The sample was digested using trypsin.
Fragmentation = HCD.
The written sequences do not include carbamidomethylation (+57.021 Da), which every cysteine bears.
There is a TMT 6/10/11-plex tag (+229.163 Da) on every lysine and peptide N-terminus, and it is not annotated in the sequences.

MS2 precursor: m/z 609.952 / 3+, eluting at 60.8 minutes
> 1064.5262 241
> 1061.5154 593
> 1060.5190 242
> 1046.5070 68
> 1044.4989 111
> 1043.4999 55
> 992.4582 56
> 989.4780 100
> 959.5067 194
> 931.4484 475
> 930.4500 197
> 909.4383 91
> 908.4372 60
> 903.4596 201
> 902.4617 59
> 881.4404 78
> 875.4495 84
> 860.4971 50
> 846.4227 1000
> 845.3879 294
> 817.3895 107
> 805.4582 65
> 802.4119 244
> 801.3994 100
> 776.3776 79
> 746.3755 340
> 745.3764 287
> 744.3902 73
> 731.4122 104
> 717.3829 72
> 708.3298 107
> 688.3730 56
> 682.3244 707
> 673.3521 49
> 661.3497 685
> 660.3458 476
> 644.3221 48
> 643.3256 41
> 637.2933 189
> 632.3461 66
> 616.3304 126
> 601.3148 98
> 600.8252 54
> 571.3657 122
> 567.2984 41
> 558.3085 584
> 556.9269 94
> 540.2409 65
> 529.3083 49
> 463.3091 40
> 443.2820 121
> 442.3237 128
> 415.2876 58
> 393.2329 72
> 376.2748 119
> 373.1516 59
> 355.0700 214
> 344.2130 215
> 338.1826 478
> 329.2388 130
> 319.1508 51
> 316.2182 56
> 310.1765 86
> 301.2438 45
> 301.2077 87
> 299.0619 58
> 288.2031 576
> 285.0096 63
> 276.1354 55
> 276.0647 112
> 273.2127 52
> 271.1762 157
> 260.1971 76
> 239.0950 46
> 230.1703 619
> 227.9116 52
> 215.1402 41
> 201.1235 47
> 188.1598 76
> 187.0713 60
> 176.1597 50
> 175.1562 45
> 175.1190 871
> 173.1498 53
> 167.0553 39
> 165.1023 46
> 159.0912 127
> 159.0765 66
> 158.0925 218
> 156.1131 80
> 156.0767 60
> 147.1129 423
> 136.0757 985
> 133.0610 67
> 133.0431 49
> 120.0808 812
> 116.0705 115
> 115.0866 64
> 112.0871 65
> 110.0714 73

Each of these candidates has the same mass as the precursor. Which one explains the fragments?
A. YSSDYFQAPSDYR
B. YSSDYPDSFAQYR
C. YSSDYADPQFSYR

A (YSSDYFQAPSDYR). Ion types: b and y; matched: 11 for A, 6 for B and 6 for C.

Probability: 99%
Matched peaks: 112.0871 = immonium R-17 | 120.0808 = immonium F | 136.0757 = immonium Y | 158.0925 = y_1-17 | 175.1190 = y_1 | 230.1703 = intact tag | 319.1508 = y_5(2+) | 338.1826 = y_2 | 393.2329 = b_1 | 540.2409 = y_4 | 567.2984 = b_3 | 637.2933 = y_5 | 682.3244 = b_4 | 708.3298 = y_6 | 817.3895 = a_5 | 845.3879 = b_5 | 992.4582 = b_6